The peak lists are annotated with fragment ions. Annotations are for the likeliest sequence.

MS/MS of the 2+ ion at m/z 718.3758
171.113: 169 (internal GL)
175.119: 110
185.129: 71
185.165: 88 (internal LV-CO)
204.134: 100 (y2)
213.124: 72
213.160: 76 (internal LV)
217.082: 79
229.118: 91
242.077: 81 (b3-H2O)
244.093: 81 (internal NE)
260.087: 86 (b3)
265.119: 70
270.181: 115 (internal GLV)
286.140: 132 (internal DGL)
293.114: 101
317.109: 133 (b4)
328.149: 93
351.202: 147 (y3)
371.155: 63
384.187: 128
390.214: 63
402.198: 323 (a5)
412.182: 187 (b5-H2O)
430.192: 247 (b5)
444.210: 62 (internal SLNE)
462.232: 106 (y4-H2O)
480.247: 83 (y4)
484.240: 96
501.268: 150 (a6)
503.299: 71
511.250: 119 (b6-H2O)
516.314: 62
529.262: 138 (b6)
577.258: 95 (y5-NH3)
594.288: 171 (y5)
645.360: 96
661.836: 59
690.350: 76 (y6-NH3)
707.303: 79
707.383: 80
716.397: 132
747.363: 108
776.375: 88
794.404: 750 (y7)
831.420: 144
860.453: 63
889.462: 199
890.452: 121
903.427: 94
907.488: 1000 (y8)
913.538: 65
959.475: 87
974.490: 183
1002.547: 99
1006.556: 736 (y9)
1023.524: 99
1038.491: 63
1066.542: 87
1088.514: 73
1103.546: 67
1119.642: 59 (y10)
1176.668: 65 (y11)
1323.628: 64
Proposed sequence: GSDGLVISLNEFGK
Estimated confidence: high
Elemental formula: C63H102N16O22; Backbone bonds with an ion: 9 of 13; Neutral mass: 1434.737 Da; Cleavage: one end was not made by the enzyme; Order not fixed by the main ion series: G1-D3, S8-L9, G13-K14

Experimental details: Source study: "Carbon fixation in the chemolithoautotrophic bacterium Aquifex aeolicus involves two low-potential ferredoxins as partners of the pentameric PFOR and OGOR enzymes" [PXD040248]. Biological source: Aquifex aeolicus. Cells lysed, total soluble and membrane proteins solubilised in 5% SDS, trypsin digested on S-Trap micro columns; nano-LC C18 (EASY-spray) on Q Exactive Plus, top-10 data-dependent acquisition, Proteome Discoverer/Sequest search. Digested with trypsin. The fragmentation method was HCD.